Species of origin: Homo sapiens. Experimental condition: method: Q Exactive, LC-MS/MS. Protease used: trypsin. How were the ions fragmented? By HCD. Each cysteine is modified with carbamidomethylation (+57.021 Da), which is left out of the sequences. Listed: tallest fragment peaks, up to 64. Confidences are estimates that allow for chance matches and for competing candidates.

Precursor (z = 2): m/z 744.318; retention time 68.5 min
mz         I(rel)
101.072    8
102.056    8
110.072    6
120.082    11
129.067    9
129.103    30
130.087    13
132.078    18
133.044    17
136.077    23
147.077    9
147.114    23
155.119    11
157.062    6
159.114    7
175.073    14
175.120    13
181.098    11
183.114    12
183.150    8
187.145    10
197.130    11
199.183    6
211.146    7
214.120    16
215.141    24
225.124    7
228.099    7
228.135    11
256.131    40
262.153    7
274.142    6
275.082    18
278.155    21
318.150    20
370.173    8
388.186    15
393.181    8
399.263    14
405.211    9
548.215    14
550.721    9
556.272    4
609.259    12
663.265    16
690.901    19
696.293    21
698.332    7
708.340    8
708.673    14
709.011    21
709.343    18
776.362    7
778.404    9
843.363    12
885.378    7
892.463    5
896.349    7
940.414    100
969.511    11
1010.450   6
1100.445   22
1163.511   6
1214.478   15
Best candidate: SSVNCPFSSQ[+0.9840]DMK - 0.99
Molecular formula: C60H94N16O24S2
Backbone bonds with an ion: 10 of 12
Protein match: ATP-dependent RNA helicase A (DHX9, Q08211)
Location: 1025-1037
Precursor neutral mass: 1486.621 Da
Assignments: 147.114 [y1]; 278.155 [y2]; 393.181 [y3]; 609.259 [y5]; 696.293 [y6]; 843.363 [y7]; 940.414 [y8]; 1100.445 [y9]; 550.721 [y9++]; 1214.478 [y10]; 175.073 [b2]; 274.142 [b3]; 388.186 [b4]; 548.215 [b5]; 129.103 [y1-H2O]; 130.087 [y1-NH3]; 157.062 [b2-H2O]; 256.131 [b3-H2O]; 370.173 [b4-H2O]; 147.077 [a2]; 214.120 [int(VN)]; 275.082 [int(NC)]; 663.265 [int(PFSSQ[+0.9840]D)]; 120.082 [immonium F]; 133.044 [immonium C(cam)]